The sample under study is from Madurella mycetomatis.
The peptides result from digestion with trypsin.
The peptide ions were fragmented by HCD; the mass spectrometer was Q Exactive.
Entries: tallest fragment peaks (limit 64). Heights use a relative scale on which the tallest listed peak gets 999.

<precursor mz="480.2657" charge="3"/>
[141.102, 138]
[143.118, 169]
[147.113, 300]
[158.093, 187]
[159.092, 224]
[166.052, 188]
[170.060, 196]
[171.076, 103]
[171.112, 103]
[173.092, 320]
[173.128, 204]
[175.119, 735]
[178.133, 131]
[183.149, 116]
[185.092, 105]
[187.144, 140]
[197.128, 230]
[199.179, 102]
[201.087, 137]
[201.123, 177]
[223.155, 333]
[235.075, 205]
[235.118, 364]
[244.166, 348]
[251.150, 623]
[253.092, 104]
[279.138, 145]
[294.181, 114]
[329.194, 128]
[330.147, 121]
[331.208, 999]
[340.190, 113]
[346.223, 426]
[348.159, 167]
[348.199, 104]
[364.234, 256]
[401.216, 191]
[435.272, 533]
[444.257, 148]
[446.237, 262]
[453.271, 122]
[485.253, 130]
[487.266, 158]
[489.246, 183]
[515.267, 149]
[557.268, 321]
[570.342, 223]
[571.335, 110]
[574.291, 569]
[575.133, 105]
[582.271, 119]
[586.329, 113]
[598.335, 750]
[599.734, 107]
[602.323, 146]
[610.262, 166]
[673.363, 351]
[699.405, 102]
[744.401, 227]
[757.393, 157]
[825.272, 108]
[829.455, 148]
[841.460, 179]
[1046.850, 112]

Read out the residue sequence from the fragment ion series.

Given a precursor m/z of 480.2657 and a charge of 3+, the neutral mass equals 1437.775 Da.

With water plus a proton (19.018) as the starting point, the y ladder from the C-terminus reads:
y1 175.119: +156.101 = R
y(n) 331.208: +156.089 = a gap that may be R, or G + V (this step gives no order)
y(n) 446.237: +115.029 = D
y(n) 574.291: +128.054 = Q
y(n) 673.363: +99.072 = V
y(n) 744.401: +71.038 = A
y(n) 841.460: +97.059 = P
What is left from the last y ion to MH+: 597.32 = a gap (residues unknown)

Beginning at a proton (1.007), read the b ions from the N-terminus:
b2 251.150: +250.143 = a gap that may be H + L/I (this step gives no order)
b3 364.234: +113.084 = L/I
b4 435.272: +71.038 = A
b5 598.335: +163.063 = Y

These steps get as far as <250.143>LAYPAVQD<156.089>R, leaving the gaps open. L = Leu or Ile.

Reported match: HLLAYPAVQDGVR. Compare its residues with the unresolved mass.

The gap of 250.143 is HL, calculated 250.143.
The gap of 156.089 is GV, calculated 156.090.
Calculated mass 1437.773 Da; observed 1437.775 Da.

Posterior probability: 99%
Explained peaks:
- y3, 331.21
- b5, 598.34
- y1, 175.12
- b2, 251.15
- y5, 574.29
- b4, 435.27
- b3-H2O, 346.22
- y6, 673.36
- a2, 223.16
- y5-NH3, 557.27
- y4, 446.24
- b3, 364.23
- y7, 744.40
- a5, 570.34
- y1-NH3, 158.09
- y8, 841.46
- internal AV-CO, 143.12
- y5-NH3(2+), 279.14
- b6(2+), 348.20
- internal AV, 171.11